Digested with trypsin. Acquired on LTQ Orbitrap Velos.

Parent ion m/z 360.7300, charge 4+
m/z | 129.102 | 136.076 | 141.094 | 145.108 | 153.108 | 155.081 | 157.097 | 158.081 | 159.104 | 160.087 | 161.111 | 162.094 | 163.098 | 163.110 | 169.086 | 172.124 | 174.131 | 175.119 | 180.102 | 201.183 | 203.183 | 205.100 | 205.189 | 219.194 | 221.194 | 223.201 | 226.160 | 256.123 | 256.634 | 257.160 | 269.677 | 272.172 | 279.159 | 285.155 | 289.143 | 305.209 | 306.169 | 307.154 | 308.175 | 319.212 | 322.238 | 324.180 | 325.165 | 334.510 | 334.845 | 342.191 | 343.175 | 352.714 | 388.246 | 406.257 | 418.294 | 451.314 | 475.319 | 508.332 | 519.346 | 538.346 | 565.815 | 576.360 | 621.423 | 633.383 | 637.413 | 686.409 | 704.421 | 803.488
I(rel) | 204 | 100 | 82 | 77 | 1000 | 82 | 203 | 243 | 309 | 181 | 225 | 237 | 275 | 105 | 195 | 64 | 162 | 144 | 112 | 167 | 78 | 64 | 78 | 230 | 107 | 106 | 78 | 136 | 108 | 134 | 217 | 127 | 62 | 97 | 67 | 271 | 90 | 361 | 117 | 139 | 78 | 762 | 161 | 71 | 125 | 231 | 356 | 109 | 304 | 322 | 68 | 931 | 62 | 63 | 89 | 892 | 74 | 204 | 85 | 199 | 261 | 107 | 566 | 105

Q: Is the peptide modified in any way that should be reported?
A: Yes, it carries an iTRAQ 8-plex tag on the N-terminus and an iTRAQ 8-plex tag on K9.

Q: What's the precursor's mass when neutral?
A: The calculation (m/z − 1.00728) × 4 returns 1438.891 Da.

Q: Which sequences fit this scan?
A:
* (itraq8)-TIGAGVVSK(itraq8) | secure

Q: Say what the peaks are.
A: 451.31 (y(1)); 538.35 (y(2)); 704.42 (b(5)); 406.26 (b(1)); 388.25 (y(5)-H2O++); 305.21 (cleaved tag); 637.41 (y(3)); 269.68 (y(2)++); 576.36 (b(3)); 319.21 (y(3)++); 686.41 (b(5)-H2O); 803.49 (b(6)); 285.16 (internal GAGV); 519.35 (b(2)); 226.16 (y(1)++)

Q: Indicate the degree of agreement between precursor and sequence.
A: Taking 360.7315 as the calculated m/z, the error equals -4.2 ppm.

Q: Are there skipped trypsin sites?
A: Missed sites: 0.

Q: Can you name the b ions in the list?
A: b1, b2, b3, b5 and b6.